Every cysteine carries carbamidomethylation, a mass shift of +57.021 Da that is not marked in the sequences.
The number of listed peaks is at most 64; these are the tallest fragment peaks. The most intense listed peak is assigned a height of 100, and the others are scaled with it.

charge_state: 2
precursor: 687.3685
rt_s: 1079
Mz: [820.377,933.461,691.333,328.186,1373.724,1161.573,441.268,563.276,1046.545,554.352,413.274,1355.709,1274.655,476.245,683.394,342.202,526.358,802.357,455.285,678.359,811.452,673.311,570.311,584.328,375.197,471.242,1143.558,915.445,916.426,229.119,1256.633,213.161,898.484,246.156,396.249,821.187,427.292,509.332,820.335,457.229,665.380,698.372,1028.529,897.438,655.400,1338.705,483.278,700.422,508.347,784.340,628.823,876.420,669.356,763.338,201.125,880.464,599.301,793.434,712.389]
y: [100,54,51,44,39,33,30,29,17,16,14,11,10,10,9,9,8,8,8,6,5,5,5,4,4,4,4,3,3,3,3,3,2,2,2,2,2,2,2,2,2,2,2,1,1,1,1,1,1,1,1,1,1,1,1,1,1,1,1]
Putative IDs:
* VLDLLEQSTEAR 99%
Modifications: none
Molecular formula: C58H100N16O22
Calculated mass: 1372.7198 Da
Cleavages seen: 10 of 11
Precursor neutral mass: 1372.722 Da
Order not shown by the fragments: A11-R12
Annotation: 213.161 is b2, 229.119 is int(LD), 246.156 is y2, 328.186 is b3, 342.202 is int(LDL), 375.197 is y3, 413.274 is a4, 441.268 is b4, 455.285 is int(LDLL), 471.242 is int(DLLE), 476.245 is y4, 526.358 is a5, 554.352 is b5, 563.276 is y5, 628.823 is y11-H2O++, 655.400 is a6, 665.380 is b6-H2O, 678.359 is precursor-H2O++, 683.394 is b6, 691.333 is y6, 811.452 is b7, 820.377 is y7, 898.484 is b8, 915.445 is y8-H2O, 916.426 is y8-NH3, 933.461 is y8, 1028.529 is y9-H2O, 1046.545 is y9, 1143.558 is y10-H2O, 1161.573 is y10, 1256.633 is y11-H2O, 1274.655 is y11, 1373.724 is precursor

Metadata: The biological material was derived from Akkermansia muciniphila ATCC BAA-835. Sample details: strain: ATCC BAA-835; treatment: monoculture; medium: BHI base medium; material: cell pellet; time: 24 h. Peptides were generated by digestion with trypsin. Spectra were acquired on timsTOF Pro.